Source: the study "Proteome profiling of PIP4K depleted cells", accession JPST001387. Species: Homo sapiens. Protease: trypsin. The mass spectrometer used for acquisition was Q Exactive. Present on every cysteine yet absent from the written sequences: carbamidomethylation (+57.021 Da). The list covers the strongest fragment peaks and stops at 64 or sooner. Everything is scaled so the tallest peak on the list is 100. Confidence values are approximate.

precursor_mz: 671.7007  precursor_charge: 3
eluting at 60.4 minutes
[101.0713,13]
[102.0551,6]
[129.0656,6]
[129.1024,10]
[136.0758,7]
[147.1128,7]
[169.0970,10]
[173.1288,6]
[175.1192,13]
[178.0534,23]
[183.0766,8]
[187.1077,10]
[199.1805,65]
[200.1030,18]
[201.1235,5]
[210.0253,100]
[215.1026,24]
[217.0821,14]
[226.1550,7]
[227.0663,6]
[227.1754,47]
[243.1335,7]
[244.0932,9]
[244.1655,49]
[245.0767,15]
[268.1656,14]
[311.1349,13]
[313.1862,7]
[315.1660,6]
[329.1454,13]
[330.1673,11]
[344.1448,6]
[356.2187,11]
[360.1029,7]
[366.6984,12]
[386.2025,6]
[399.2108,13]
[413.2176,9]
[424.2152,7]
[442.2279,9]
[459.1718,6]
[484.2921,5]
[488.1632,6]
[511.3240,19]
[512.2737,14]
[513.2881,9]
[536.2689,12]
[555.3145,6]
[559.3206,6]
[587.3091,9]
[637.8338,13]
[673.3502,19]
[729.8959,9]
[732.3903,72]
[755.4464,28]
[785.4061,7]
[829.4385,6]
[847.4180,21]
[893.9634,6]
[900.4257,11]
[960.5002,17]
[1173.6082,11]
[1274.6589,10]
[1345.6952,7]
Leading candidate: LLEAQIATGGVIDPVHSHR 99%
Modified residues: none
Calculated monoisotopic mass: 2012.0803 Da
Precursor mass error: -0.0 ppm
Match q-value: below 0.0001
Neutral mass: 2012.080 Da
Stretches of unproven order: A4-Q5, G9-V11, P14-V15, S17-H18
Marked peaks:
[101.0713,13] [imm. Q]
[102.0551,6] [imm. E]
[129.0656,6] [?]
[129.1024,10] [?]
[136.0758,7] [?]
[147.1128,7] [?]
[169.0970,10] [?]
[173.1288,6] [?]
[175.1192,13] [y1]
[178.0534,23] [?]
[183.0766,8] [?]
[187.1077,10] [?]
[199.1805,65] [a2]
[200.1030,18] [AQ internal]
[201.1235,5] [?]
[210.0253,100] [?]
[215.1026,24] [?]
[217.0821,14] [?]
[226.1550,7] [?]
[227.0663,6] [?]
[227.1754,47] [b2]
[243.1335,7] [LE internal]
[244.0932,9] [?]
[244.1655,49] [?]
[245.0767,15] [?]
[268.1656,14] [?]
[311.1349,13] [EAQ-H2O internal]
[313.1862,7] [AQI internal]
[315.1660,6] [TGGV internal]
[329.1454,13] [EAQ internal]
[330.1673,11] [?]
[344.1448,6] [?]
[356.2187,11] [b3]
[360.1029,7] [?]
[366.6984,12] [y6 2+]
[386.2025,6] [?]
[399.2108,13] [y3]
[413.2176,9] [?]
[424.2152,7] [y7 2+]
[442.2279,9] [LEAQ internal]
[459.1718,6] [?]
[484.2921,5] [?]
[488.1632,6] [?]
[511.3240,19] [?]
[512.2737,14] [?]
[513.2881,9] [?]
[536.2689,12] [y4]
[555.3145,6] [b5]
[559.3206,6] [?]
[587.3091,9] [y11 2+]
[637.8338,13] [y12 2+]
[673.3502,19] [y13 2+]
[729.8959,9] [y14 2+]
[732.3903,72] [y6]
[755.4464,28] [?]
[785.4061,7] [y15-NH3 2+]
[829.4385,6] [y16 2+]
[847.4180,21] [y7]
[893.9634,6] [y17 2+]
[900.4257,11] [?]
[960.5002,17] [y8]
[1173.6082,11] [y11]
[1274.6589,10] [y12]
[1345.6952,7] [y13]